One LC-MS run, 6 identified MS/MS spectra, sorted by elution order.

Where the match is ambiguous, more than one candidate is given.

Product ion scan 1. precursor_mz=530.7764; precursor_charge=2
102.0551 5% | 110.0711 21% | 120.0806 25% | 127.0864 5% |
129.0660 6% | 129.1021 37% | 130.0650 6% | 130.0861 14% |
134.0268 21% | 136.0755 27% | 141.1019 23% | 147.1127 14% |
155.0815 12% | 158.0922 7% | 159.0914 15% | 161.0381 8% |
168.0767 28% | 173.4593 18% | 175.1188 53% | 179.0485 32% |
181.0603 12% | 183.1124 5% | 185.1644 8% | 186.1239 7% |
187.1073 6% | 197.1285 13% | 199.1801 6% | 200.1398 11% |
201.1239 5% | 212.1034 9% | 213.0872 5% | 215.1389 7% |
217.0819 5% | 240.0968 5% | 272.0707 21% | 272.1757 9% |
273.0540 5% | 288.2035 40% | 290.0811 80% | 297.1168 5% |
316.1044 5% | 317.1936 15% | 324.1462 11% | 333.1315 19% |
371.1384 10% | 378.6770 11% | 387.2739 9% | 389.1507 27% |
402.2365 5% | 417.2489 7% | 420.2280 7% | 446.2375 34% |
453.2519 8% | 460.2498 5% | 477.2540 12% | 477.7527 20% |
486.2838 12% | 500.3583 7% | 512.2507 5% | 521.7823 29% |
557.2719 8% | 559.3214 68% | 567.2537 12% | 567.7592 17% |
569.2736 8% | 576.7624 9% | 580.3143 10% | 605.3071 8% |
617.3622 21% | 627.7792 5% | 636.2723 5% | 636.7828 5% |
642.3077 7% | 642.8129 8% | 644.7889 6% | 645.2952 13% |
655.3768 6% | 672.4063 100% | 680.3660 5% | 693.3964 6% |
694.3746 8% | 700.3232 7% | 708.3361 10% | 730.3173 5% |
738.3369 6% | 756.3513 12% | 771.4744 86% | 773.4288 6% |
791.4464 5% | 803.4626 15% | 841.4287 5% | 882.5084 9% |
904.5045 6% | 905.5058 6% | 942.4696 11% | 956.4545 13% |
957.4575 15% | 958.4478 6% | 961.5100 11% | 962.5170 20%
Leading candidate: C[+58.0055]QVLLEAAR
Probability correct: 0.90
Marked peaks:
* 102.0551 = E immonium
* 134.0268 = a1
* 158.0922 = y1-17
* 175.1188 = y1
* 272.0707 = b2-18
* 273.0540 = b2-17
* 290.0811 = b2
* 317.1936 = y3
* 371.1384 = b3-18
* 389.1507 = b3
* 446.2375 = y4
* 559.3214 = y5
* 655.3768 = y6-17
* 672.4063 = y6
* 771.4744 = y7
* 882.5084 = y8-17

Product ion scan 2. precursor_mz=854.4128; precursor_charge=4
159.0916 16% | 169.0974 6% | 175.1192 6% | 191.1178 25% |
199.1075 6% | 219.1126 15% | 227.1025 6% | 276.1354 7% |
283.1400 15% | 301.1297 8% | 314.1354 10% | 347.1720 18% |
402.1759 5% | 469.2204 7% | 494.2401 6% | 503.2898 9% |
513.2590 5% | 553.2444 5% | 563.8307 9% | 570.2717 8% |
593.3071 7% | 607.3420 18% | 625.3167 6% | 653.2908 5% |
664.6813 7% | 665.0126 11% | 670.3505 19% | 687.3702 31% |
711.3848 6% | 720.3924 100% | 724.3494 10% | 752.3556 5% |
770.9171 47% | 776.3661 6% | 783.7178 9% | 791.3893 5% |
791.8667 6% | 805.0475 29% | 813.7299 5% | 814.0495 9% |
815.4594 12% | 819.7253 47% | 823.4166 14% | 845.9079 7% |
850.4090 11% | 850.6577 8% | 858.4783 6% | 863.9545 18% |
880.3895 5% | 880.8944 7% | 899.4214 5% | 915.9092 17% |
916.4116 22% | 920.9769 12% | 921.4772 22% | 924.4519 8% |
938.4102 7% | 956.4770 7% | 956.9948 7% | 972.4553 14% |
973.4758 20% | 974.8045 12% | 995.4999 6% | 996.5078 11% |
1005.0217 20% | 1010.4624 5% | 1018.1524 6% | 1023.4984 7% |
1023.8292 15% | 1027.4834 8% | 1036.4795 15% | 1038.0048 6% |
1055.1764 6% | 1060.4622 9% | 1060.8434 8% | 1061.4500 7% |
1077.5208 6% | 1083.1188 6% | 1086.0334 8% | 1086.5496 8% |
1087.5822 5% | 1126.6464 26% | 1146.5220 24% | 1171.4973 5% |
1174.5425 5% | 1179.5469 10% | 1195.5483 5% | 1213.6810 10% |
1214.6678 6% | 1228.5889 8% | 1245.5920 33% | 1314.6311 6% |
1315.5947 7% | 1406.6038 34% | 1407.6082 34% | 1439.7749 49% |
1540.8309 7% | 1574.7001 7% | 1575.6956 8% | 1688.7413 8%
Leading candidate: AFQFVETHGEVC[+58.0055]PANWTPESPTIKPSPTASK
Probability correct: 0.90
Marked peaks:
* 159.0916 = W immonium
* 169.0974 = PA internal
* 191.1178 = a2
* 199.1075 = TP internal
* 219.1126 = b2
* 227.1025 = PE internal
* 276.1354 = FQ internal
* 283.1400 = PAN internal
* 301.1297 = NW internal
* 314.1354 = PES internal
* 347.1720 = b3
* 402.1759 = NWT internal
* 469.2204 = PANW internal
* 494.2401 = b4
* 503.2898 = y5
* 563.8307 = y11^2
* 570.2717 = PANWT internal
* 593.3071 = b5
* 607.3420 = y12^2
* 625.3167 = PESPTI internal
* 670.3505 = y19^3
* 687.3702 = y7
* 711.3848 = y14-18^2
* 720.3924 = y14^2
* 770.9171 = y15^2
* 815.4594 = y8
* 863.9545 = y16^2
* 920.9769 = y17^2
* 921.4772 = y17^2 13C
* 996.5078 = y19-17^2
* 1005.0217 = y19^2
* 1023.4984 = y28^3
* 1023.8292 = y28^3 13C
* 1126.6464 = y11
* 1146.5220 = b10
* 1213.6810 = y12
* 1214.6678 = y12 13C
* 1245.5920 = b11
* 1406.6038 = b12
* 1407.6082 = b12 13C
* 1439.7749 = y14
* 1540.8309 = y15
* 1574.7001 = b14
* 1575.6956 = b14 13C
* 1688.7413 = b15

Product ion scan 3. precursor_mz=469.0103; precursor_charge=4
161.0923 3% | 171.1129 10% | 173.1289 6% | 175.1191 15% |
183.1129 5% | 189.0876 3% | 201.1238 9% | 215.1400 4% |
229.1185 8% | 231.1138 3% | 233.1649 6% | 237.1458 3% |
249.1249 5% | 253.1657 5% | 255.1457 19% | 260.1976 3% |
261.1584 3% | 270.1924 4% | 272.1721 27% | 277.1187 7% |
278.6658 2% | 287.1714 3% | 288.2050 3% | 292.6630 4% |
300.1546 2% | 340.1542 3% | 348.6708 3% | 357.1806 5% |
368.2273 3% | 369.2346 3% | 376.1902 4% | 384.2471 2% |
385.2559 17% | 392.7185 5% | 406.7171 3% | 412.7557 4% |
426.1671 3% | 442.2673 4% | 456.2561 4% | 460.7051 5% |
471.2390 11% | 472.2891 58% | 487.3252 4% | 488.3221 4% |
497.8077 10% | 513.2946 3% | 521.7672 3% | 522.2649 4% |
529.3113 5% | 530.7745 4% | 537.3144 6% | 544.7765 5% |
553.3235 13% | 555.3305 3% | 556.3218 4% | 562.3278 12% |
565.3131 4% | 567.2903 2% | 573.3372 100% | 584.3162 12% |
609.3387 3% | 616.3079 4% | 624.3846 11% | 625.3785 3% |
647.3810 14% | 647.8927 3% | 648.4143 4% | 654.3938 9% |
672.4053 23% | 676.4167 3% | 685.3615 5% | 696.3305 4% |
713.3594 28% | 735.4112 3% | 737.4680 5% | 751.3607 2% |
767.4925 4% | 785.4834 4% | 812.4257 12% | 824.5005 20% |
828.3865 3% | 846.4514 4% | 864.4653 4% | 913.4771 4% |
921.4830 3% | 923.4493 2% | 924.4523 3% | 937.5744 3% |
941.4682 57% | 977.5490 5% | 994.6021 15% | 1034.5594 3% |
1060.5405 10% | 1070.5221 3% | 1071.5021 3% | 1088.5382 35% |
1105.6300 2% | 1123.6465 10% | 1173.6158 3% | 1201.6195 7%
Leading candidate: LREGQEVEFLVTSLPR
Probability correct: 0.99
Error: +0.8 ppm; Intensity explained: 69%
Marked peaks:
* 161.0923 = TS-28 internal
* 173.1289 = VT-28 internal
* 175.1191 = y1
* 183.1129 = VT-18 internal
* 189.0876 = TS internal
* 201.1238 = VT internal
* 229.1185 = EV internal
* 233.1649 = FL-28 internal
* 249.1249 = EF-28 internal
* 253.1657 = b2-17
* 255.1457 = y2-17
* 261.1584 = FL internal
* 270.1924 = b2
* 272.1721 = y2
* 277.1187 = EF internal
* 287.1714 = y5^2
* 292.6630 = b5^2
* 348.6708 = b6-17^2
* 357.1806 = b6^2
* 368.2273 = y3-17
* 376.1902 = VEF internal
* 384.2471 = y7-18^2
* 385.2559 = y3
* 406.7171 = b7^2
* 456.2561 = b4
* 471.2390 = b8^2
* 472.2891 = y4
* 544.7765 = b9^2
* 555.3305 = y5-18
* 556.3218 = a5
* 567.2903 = b5-17
* 573.3372 = y5
* 584.3162 = b5
* 654.3938 = y6-18
* 672.4053 = y6
* 685.3615 = a6
* 696.3305 = b6-17
* 713.3594 = b6
* 785.4834 = y7
* 812.4257 = b7
* 913.4771 = a8
* 941.4682 = b8
* 1060.5405 = a9
* 1070.5221 = b9-18
* 1071.5021 = b9-17
* 1088.5382 = b9
* 1173.6158 = a10
* 1201.6195 = b10
Likely interfering peptide: LGIEGLSLHNILK, 3+, precursor 469.62. Ions: b2 171.1129, y2 260.1976, y4 487.3252, y5 624.3846, y6 737.4680, y7 824.5005, y8 937.5744, y9 994.6021, b10 1034.5594, y10 1123.6465

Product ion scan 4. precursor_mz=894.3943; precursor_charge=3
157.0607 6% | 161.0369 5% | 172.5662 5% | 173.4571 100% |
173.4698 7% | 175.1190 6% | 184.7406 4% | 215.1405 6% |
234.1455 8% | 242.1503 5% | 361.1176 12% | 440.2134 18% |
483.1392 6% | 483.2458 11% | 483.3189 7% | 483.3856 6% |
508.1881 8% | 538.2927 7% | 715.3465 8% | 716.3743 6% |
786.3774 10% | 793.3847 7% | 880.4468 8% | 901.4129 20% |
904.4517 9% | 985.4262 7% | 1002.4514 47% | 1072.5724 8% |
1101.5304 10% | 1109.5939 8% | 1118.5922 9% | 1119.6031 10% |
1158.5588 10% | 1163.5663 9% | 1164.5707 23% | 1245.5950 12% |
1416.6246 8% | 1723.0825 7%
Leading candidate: AC[+58.0055]QFPVSLLEEC[+58.0055]SGVTDANFGYSK
Probability correct: 0.90
Marked peaks:
* 234.1455 = y2
* 361.1176 = b3
* 508.1881 = b4
* 715.3465 = y6
* 786.3774 = y7
* 901.4129 = y8
* 904.4517 = b8
* 985.4262 = y9-17
* 1002.4514 = y9
* 1101.5304 = y10
* 1158.5588 = y11
* 1245.5950 = y12

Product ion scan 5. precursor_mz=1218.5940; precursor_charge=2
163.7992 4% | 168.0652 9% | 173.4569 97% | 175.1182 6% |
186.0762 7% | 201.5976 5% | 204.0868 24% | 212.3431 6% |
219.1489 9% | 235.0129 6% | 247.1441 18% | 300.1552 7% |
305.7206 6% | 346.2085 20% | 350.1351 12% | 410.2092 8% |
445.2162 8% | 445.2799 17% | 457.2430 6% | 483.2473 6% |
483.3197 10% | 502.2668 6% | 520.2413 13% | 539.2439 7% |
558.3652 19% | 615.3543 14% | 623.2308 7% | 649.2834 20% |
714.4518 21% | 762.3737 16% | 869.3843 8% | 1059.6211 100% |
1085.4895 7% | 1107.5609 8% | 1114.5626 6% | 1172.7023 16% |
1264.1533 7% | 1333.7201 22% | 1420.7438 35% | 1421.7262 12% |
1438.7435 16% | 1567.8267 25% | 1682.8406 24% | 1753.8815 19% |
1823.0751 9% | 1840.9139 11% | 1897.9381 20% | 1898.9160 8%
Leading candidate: FVYEGSADFSC[+58.0055]LPTFGVIVAQK
Probability correct: 0.90
Marked peaks:
* 219.1489 = a2
* 247.1441 = b2
* 346.2085 = y3
* 350.1351 = YEG internal
* 410.2092 = b3
* 445.2799 = y4
* 502.2668 = PTFGV internal
* 539.2439 = b4
* 558.3652 = y5
* 615.3543 = PTFGVI internal
* 714.4518 = y7
* 1059.6211 = y10
* 1172.7023 = y11
* 1333.7201 = y12
* 1420.7438 = y13
* 1421.7262 = y13 13C
* 1567.8267 = y14
* 1682.8406 = y15
* 1753.8815 = y16
* 1840.9139 = y17
* 1897.9381 = y18
* 1898.9160 = y18 13C

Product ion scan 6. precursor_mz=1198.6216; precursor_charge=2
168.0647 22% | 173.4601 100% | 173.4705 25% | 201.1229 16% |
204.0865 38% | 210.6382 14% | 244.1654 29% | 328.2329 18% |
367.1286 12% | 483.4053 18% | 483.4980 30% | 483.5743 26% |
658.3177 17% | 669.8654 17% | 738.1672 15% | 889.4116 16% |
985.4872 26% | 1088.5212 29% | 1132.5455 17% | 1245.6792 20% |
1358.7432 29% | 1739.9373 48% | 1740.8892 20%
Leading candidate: LEEGDLPNAVLLFEAAVQQDPK
Probability correct: 0.90
Error: +0.6 ppm; Intensity explained: 28%
Marked peaks:
* 244.1654 = y2
* 985.4872 = y9
* 1132.5455 = y10
* 1245.6792 = y11
* 1358.7432 = y12
* 1739.9373 = y16

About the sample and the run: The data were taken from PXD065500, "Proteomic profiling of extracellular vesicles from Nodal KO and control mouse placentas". The sample analysed here came from Mus musculus. Experimental condition: material: placental extracellular vesicles; time: embryonic day 10.5; extract: size exclusion chromatography EVs, gel band. The peptides come from proteins digested with trypsin. MS instrument: Orbitrap Fusion.